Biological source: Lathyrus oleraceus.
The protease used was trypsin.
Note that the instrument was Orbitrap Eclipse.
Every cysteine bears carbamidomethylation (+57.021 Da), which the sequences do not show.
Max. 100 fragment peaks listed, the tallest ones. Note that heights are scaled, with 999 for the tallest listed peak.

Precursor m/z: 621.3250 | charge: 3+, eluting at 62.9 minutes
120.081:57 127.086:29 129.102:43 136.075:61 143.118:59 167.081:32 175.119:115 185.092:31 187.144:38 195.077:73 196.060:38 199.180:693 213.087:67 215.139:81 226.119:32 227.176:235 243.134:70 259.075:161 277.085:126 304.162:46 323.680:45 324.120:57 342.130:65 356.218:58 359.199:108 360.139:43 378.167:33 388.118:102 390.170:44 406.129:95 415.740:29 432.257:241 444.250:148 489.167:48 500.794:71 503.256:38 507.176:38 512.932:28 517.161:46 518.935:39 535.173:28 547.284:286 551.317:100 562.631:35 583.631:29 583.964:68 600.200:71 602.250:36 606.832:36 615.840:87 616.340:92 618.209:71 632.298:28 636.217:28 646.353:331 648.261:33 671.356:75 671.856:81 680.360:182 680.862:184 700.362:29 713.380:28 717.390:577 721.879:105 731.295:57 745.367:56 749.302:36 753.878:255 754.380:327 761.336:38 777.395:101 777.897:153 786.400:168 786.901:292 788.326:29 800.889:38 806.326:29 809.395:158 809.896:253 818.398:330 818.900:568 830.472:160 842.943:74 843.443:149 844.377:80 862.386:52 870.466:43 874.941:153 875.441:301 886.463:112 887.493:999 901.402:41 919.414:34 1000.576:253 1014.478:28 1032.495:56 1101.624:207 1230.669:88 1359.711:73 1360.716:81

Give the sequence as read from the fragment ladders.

Given a precursor m/z of 621.3250 and a charge of 3+, the neutral mass equals 1860.953 Da.

Here is the y series, read from the C-terminus and starting from water plus a proton (19.018):
y1 175.119: +156.101 = R
y2 304.162: +129.043 = E
y3 432.257: +128.095 = K
y4 547.284: +115.027 = D
y5 646.353: +99.069 = V
y6 717.390: +71.037 = A
y7 830.472: +113.082 = L/I
y8 887.493: +57.021 = G
y9 1000.576: +113.083 = L/I
y10 1101.624: +101.048 = T
y11 1230.669: +129.045 = E
y12 1359.711: +129.042 = E
Beyond the last y ion, up to the whole peptide (MH+): 502.25 = a gap that this step does not resolve

b ladder (N-terminus first), start = proton (1.007):
b2 227.176: +226.169 = maybe L/I + L/I
b3 356.218: +129.042 = E
b4 503.256: +147.038 = M(+15.99)
b5 632.298: +129.042 = E
b6 761.336: +129.038 = E
b7 862.386: +101.050 = T
b9 1032.495: +170.109 = a mass that would fit A + V, or G + L/I

Result: <gap 226.169>EM(+15.99)EETLGLAVDKER, incomplete where a mass is shown. Read L as L or I.

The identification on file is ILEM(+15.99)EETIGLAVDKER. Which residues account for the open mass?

226.169: IL, 226.168 by calculation
The peptide's calculated mass is 1860.950 Da.

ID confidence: 99%
Assigned peaks: 175.119: y1; 187.144: internal-TI-CO; 199.180: a2; 215.139: internal-TI; 227.176: b2; 243.134: internal-LE; 259.075: internal-EM(+15.99)-H2O; 277.085: internal-EM(+15.99); 304.162: y2; 323.680: y5²⁺; 342.130: internal-EET-H2O; 356.218: b3; 359.199: y6²⁺; 360.139: internal-EET; 388.118: internal-EM(+15.99)E-H2O; 390.170: internal-LEM(+15.99); 406.129: internal-EM(+15.99)E; 415.740: y7²⁺; 432.257: y3; 444.250: y8²⁺; 500.794: y9²⁺; 503.256: b4; 507.176: internal-M(+15.99)EET; 535.173: internal-EM(+15.99)EE; 547.284: y4; 551.317: y10²⁺; 583.631: y15³⁺; 606.832: y11-H2O²⁺; 615.840: y11²⁺; 616.340: y11²⁺ iso1; 632.298: b5; 646.353: y5; 671.356: y12-H2O²⁺; 671.856: y12-H2O²⁺ iso1; 680.360: y12²⁺; 680.862: y12²⁺ iso1; 700.362: y6-NH3; 717.390: y6; 721.879: y13-CH4SO²⁺; 745.367: y13-NH3²⁺; 753.878: y13²⁺; 754.380: y13²⁺ iso1; 761.336: b6; 786.400: y14-CH4SO²⁺; 786.901: y14-CH4SO²⁺ iso1; 809.395: y14-H2O²⁺; 809.896: y14-H2O²⁺ iso1; 818.398: y14²⁺; 818.900: y14²⁺ iso1; 830.472: y7; 842.943: y15-CH4SO²⁺; 843.443: y15-CH4SO²⁺ iso1; 844.377: b7-H2O; 862.386: b7; 870.466: y8-NH3; 874.941: y15²⁺; 875.441: y15²⁺ iso1; 887.493: y8; 1000.576: y9; 1014.478: b9-H2O; 1032.495: b9; 1101.624: y10; 1230.669: y11; 1359.711: y12; 1360.716: y12 iso1